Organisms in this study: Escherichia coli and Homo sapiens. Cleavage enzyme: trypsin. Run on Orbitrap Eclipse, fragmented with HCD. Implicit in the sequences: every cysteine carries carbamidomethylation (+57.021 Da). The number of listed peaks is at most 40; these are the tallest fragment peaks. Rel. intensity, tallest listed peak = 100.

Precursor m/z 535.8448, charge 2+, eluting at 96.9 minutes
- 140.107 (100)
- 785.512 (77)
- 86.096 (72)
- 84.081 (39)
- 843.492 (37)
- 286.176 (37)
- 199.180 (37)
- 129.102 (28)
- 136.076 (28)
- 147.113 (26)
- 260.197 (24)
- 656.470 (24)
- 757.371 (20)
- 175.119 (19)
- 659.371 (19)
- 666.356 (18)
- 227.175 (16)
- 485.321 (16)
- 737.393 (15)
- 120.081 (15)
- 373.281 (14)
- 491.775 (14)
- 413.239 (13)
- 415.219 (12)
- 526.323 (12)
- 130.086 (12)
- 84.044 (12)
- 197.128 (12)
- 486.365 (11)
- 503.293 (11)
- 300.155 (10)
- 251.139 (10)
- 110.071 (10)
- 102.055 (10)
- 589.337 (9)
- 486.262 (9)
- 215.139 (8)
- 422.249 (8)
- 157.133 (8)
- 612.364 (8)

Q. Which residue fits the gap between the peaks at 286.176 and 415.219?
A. The gap is 129.043, which matches glutamate (E), residue mass 129.043.

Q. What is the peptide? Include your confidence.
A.
* TK(prop)EAVLLLK (fairly high, 90%)

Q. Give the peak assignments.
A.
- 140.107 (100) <unknown>
- 785.512 (77) <y7>
- 86.096 (72) <imm L/I>
- 84.081 (39) <imm K-NH3>
- 843.492 (37) <unknown>
- 286.176 (37) <b2>
- 199.180 (37) <unknown>
- 129.102 (28) <y1-H2O>
- 136.076 (28) <unknown>
- 147.113 (26) <y1>
- 260.197 (24) <y2>
- 656.470 (24) <y6>
- 757.371 (20) <unknown>
- 175.119 (19) <unknown>
- 659.371 (19) <unknown>
- 666.356 (18) <unknown>
- 227.175 (16) <unknown>
- 485.321 (16) <y8++>
- 737.393 (15) <unknown>
- 120.081 (15) <unknown>
- 373.281 (14) <y3>
- 491.775 (14) <unknown>
- 413.239 (13) <int EAVL>
- 415.219 (12) <b3>
- 526.323 (12) <unknown>
- 130.086 (12) <y1-NH3>
- 84.044 (12) <imm E-H2O>
- 197.128 (12) <unknown>
- 486.365 (11) <y4>
- 503.293 (11) <unknown>
- 300.155 (10) <int EAV>
- 251.139 (10) <unknown>
- 110.071 (10) <unknown>
- 102.055 (10) <imm E>
- 589.337 (9) <unknown>
- 486.262 (9) <unknown>
- 215.139 (8) <unknown>
- 422.249 (8) <unknown>
- 157.133 (8) <unknown>
- 612.364 (8) <unknown>

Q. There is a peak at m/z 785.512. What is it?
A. The ion at m/z 785.512 is y7, corresponding to the last 7 residues (EAVLLLK), charge 1+.